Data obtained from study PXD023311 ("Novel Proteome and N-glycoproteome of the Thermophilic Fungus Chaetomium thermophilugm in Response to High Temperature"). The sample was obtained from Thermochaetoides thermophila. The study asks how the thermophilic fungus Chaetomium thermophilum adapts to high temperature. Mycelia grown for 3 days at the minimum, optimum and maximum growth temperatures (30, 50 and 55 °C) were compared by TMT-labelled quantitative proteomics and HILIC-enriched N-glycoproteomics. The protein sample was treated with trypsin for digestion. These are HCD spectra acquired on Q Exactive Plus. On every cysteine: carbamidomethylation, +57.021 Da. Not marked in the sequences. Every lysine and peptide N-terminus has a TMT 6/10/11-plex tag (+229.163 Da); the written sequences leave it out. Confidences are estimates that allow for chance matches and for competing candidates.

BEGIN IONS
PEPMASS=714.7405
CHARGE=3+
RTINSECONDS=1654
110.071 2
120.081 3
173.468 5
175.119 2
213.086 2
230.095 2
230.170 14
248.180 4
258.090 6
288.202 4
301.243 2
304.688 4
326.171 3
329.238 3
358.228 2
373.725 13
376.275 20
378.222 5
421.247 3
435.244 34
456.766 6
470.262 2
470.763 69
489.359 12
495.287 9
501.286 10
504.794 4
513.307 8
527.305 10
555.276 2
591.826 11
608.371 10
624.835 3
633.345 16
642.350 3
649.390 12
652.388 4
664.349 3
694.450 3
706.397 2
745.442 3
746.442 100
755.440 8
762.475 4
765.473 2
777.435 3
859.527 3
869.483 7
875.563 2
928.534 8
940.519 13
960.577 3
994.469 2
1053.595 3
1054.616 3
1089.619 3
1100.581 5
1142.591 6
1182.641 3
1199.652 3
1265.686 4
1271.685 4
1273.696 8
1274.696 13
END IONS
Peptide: QHLFNAIETIPCIK (near certain, 99%)
Calculated mass: 2141.2073 Da
Error: -3.5 ppm
Share of listed intensity explained: 74%
Taxon: Chaetomium thermophilum
Precursor neutral mass: 2141.200 Da
Matched peaks: y4 (746.442); b6²⁺ (470.763); b5²⁺ (435.244); y1 (376.275); b9-H2O²⁺ (633.345); tag ion (230.170); y4²⁺ (373.725); b6 (940.519); y2 (489.359); y3 (649.390); b8²⁺ (591.826); b3 (608.371); b7²⁺ (527.305); b2 (495.287); b4 (755.440); b5 (869.483); int. PC (258.090); b4²⁺ (378.222); b9-H2O (1265.686); b3²⁺ (304.688); b7 (1053.595); y5 (859.527); immonium F (120.081); b9²⁺ (642.350); y7 (1089.619); y6 (960.577); b8 (1182.641); b1 (358.228); immonium H (110.071); int. PC-CO (230.095)